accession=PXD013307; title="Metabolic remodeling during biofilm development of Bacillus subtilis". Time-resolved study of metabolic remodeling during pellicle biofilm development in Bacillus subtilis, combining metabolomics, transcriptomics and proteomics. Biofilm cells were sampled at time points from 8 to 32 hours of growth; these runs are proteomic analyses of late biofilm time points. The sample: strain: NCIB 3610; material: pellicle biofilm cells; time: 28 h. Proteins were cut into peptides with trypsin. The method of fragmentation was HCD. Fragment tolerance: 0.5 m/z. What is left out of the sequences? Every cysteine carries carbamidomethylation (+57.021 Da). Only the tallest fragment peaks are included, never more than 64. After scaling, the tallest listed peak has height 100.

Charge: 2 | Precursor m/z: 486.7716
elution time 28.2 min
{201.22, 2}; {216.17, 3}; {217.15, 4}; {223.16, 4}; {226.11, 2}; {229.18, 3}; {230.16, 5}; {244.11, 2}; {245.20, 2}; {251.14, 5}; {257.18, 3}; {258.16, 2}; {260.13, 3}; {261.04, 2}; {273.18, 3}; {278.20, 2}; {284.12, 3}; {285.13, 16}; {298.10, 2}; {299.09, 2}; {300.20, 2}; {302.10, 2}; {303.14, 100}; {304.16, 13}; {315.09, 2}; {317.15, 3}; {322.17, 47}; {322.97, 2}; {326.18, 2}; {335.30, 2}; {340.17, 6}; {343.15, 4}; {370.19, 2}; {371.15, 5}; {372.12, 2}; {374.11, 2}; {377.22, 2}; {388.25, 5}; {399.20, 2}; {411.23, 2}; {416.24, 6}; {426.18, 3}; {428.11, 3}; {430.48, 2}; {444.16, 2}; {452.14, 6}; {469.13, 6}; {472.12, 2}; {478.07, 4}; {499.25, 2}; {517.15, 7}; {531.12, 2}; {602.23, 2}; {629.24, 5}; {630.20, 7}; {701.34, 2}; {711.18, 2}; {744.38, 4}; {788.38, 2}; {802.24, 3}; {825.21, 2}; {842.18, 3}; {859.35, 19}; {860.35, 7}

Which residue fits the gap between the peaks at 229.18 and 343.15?
The difference is 113.97, which corresponds to asparagine (N), residue mass 114.04.

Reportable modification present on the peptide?
No, there is none to report.

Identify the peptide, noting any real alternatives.
LDNIEQLK (confidence 99%)

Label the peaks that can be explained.
y2 +LK	260.13
y3 +Q	388.25
y6 +NIE	744.38
y7 +D	859.35
b2 +LD	229.18
b3 +N	343.15
y3-H2O	370.19
y3-NH3	371.15
y4-H2O	499.25
a3	315.09
y7 iso1	860.35

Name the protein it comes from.
Iron(3+)-hydroxamate-binding protein FhuD (fhuD, P37580), residues 146 to 153.

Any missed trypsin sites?
None.